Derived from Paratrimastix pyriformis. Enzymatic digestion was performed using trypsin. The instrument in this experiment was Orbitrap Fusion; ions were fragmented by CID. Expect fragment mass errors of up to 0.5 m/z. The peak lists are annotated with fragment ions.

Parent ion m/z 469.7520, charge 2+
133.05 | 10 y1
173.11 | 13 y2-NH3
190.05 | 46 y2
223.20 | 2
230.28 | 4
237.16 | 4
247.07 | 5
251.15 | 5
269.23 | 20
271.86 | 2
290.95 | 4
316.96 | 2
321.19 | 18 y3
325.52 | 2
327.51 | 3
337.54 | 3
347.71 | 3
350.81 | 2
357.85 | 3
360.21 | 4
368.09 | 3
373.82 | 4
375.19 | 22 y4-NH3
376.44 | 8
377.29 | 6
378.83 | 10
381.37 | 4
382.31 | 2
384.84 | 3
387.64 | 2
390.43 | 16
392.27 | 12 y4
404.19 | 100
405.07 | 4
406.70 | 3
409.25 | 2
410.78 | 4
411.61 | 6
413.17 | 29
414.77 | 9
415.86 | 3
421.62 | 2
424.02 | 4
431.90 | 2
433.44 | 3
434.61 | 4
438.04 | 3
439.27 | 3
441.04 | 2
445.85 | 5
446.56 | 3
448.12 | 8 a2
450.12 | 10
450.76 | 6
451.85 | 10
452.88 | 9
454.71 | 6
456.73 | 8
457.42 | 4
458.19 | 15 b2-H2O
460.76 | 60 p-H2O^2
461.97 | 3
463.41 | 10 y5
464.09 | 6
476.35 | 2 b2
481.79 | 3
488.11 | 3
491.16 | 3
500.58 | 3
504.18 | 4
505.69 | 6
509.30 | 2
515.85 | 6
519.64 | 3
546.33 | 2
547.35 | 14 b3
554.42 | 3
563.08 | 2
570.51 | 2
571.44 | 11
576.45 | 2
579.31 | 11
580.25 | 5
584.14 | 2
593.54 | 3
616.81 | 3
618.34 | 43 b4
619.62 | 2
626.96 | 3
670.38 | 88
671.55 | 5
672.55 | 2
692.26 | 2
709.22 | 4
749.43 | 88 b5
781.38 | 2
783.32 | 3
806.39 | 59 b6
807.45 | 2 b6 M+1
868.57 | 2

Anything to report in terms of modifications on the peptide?
Yes, list a TMT 6/10/11-plex tag on the N-terminus.

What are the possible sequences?
[+229.1629]-FVAAMGN
Estimated confidence: 0.99

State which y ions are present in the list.
y1, y2, y3, y4 and y5.

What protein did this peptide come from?
HECT E3 ubiquitin ligase (PAPYR_1323, A0ABQ8UTH5), residues 4916 to 4922.

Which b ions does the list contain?
b2, b3, b4, b5 and b6.